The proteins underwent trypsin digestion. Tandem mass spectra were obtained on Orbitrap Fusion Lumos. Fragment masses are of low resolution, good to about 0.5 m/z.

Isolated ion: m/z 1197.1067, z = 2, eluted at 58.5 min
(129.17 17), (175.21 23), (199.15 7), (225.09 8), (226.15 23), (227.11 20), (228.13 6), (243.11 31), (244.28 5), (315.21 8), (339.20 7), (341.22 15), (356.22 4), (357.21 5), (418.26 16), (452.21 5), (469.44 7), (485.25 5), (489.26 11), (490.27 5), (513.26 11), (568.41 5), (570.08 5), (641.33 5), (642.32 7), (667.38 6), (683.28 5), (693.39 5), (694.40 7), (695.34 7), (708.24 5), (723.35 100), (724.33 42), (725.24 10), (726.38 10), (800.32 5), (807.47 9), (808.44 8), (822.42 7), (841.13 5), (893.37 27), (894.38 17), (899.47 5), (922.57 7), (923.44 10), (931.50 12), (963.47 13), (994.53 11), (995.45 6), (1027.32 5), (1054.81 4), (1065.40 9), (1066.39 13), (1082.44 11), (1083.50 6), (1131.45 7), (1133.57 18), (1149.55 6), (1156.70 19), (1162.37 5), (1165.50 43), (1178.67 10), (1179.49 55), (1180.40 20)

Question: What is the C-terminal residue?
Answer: Arginine, written R.

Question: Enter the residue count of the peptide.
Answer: Residue count: 22.

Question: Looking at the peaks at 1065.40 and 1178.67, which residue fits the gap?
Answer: The gap comes to 113.27. The residue that fits is leucine or isoleucine (L/I), residue mass 113.08.

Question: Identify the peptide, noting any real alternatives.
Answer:
1. ILNKPM(+15.99)NM(+15.99)QLLGDAVPHAGGER (0.99)

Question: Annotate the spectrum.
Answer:
mz,ion
175.21,y1
199.15,a2
341.22,b3
418.26,y4
452.21,b4-17
469.44,b4
489.26,y5
693.39,b12^2+
723.35,y7
724.33,y7 isotope
822.42,y8
841.13,y16^2+
893.37,y9
894.38,y9 isotope
1065.40,y11
1178.67,y12

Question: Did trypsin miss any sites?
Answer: Missed sites: 0.

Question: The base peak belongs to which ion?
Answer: m/z 723.35 represents y7, namely the last 7 residues (PHAGGER), charge 1+.

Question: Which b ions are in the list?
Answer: b3, b4 and b12.

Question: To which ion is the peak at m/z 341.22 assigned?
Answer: m/z 341.22 is assigned as b3, that is, the first 3 residues (ILN), charge 1+.